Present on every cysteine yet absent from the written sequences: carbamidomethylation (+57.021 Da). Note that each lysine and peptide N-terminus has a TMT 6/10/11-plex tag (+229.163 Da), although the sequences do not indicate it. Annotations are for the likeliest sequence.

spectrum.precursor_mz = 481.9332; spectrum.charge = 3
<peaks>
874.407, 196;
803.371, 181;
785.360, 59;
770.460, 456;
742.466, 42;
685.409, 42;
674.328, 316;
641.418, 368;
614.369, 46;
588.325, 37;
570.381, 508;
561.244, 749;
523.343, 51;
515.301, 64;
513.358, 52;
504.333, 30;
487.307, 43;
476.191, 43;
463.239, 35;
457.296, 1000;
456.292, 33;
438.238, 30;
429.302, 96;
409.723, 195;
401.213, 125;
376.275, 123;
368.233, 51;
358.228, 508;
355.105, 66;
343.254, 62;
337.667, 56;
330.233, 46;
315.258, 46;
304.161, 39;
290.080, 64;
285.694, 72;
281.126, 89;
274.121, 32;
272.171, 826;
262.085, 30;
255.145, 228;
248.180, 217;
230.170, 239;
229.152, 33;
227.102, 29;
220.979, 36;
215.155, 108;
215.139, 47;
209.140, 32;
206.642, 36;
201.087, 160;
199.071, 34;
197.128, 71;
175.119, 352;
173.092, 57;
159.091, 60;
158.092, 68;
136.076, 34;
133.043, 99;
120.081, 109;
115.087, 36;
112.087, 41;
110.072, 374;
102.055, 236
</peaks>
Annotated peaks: 102.055 imm. E, 112.087 imm. R-NH3, 133.043 imm. C(cam), 158.092 y1-NH3, 173.092 internal AE-CO, 175.119 y1, 201.087 internal AE, 227.102 internal EP, 230.170 whole tag, 255.145 y2-NH3, 262.085 internal CE-CO, 272.171 y2, 274.121 internal IC, 281.126 y4^2, 290.080 internal CE, 330.233 a1, 337.667 y5^2, 358.228 b1, 401.213 y3, 429.302 a2, 457.296 b2, 561.244 y4, 570.381 b3, 641.418 b4, 674.328 y5, 742.466 a5, 770.460 b5, 785.360 y6-H2O, 803.371 y6, 874.407 y7
Best hit: QVLAEICEPR
Confidence in the match: near certain, 99%
Mass error: +1.6 ppm
Intensity explained: 75%
From protein: Cell division protein FtsA (ftsA, A0A6P1ZMZ6)
Protein's organism: Oceanidesulfovibrio marinus
Measured neutral mass: 1442.778 Da
Order not shown by the fragments: none

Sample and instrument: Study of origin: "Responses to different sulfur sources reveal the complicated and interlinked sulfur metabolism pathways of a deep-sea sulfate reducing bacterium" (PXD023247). This one is from Oceanidesulfovibrio marinus. The sample: run type: fraction series; strain: CS1; material: cells. Proteolysis was carried out with trypsin. The peptide ions were fragmented by HCD; the mass spectrometer was Q Exactive Plus.